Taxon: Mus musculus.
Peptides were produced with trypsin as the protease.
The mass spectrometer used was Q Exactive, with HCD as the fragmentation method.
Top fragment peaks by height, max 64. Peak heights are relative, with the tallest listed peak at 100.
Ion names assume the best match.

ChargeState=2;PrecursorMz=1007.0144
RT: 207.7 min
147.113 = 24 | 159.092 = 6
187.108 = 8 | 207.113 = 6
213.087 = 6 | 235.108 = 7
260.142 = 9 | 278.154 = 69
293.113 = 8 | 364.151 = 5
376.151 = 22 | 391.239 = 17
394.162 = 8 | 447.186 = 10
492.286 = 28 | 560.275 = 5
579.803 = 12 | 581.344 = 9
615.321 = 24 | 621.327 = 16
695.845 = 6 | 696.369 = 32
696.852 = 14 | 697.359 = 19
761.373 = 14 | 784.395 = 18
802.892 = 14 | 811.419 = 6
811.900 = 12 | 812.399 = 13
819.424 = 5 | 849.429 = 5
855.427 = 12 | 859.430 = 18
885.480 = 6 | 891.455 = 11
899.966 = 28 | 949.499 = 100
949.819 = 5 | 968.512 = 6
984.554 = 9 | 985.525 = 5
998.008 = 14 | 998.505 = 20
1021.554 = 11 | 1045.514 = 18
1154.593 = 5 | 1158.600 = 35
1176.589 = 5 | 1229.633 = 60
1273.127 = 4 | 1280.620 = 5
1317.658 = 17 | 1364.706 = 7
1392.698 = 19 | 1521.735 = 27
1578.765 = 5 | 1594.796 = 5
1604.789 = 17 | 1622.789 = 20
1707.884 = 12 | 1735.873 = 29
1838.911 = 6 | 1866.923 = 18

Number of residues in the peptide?
A total of 16 residues.

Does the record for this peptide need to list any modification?
No, there is none to report.

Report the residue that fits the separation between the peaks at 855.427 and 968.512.
Between the peaks lies a gap of 113.085, matching leucine or isoleucine (L/I), for which the residue mass is 113.084.

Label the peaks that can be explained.
147.11: y1 +K; 278.15: y2 +M; 391.24: y3 +I; 492.29: y4 +T; 621.33: y5 +E; 784.40: y6 +Y; 855.43: y7 +A; 968.51: y8 +L; 1154.59: y9 +W; 1317.66: y10 +Y; 899.97: y14^2; 949.50: y15^2 +V; 581.34: b5; 696.37: b6 +D; 859.43: b7 +Y; 1045.51: b8 +W; 1158.60: b9 +L; 579.80: b9^2; 1229.63: b10 +A; 615.32: b10^2; 1392.70: b11 +Y; 696.85: b11^2; 1521.74: b12 +E; 761.37: b12^2; 1622.79: b13 +T; 811.90: b13^2; 1735.87: b14 +I; 1866.92: b15 +M; 260.14: y2-H2O; 891.46: y14-NH3^2; 1604.79: b13-H2O; 802.89: b13-H2O^2; 187.11: a2; 1364.71: a11; 1594.80: a13; 1707.88: a14; 1838.91: a15; 998.01: precursor-H2O^2; 998.51: precursor-NH3^2; 207.11: internal AY-CO; 235.11: internal AY; 293.11: internal YE; 364.15: internal AYE; 376.15: internal YET-H2O; 394.16: internal YET; 159.09: imm(W); 697.36: b11^2 M+1; 812.40: b13^2 M+1

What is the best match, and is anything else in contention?
* DVPRLDYWLAYETIMK (prob. 0.99)

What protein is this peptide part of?
L-gulonolactone oxidase (Gulo, P58710), residues 373 to 388.

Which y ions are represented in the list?
y1, y2, y3, y4, y5, y6, y7, y8, y9, y10, y14 and y15.

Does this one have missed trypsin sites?
1; cleavage was missed after R4.